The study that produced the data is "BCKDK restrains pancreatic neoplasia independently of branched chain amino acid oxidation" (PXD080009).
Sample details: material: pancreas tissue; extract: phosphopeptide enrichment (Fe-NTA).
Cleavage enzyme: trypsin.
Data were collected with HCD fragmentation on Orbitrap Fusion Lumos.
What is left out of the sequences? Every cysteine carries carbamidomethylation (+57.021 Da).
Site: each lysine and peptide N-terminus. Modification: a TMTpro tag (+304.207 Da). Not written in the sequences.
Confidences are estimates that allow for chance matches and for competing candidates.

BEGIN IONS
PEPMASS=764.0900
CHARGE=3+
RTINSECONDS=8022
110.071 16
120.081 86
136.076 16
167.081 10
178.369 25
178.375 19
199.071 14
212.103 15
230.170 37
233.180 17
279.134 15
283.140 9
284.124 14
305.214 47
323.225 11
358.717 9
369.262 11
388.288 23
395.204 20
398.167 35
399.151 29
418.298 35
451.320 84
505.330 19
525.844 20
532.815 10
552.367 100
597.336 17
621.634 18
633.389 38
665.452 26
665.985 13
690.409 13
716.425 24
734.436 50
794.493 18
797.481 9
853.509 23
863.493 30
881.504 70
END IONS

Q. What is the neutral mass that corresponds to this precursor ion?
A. Take the m/z, subtract 1.00728, multiply what remains by 3, and you get 2289.248 Da.

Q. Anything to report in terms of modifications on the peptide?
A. No modification to report.

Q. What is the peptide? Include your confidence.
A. {"LSQTFPNADFAEITK": "99%"}

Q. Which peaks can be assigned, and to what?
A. Imm-F 120.081 | int. PN 212.103 | int. PNA 283.140 | cleaved tag 305.214 | int. PNAD 398.167 | b1 418.298 | y1 451.320 | b2 505.330 | y2 552.367 | b3 633.389 | y3 665.452 | b4-H2O 716.425 | b4 734.436 | y4 794.493 | a5 853.509 | b5-H2O 863.493 | b5 881.504

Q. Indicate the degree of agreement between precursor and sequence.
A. Calc. m/z 764.0907, error -0.9 ppm.

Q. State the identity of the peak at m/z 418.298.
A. m/z 418.298 represents b1, namely the first residue (L), charge 1+.

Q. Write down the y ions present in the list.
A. y1, y2, y3 and y4.

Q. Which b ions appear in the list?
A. b1, b2, b3, b4 and b5.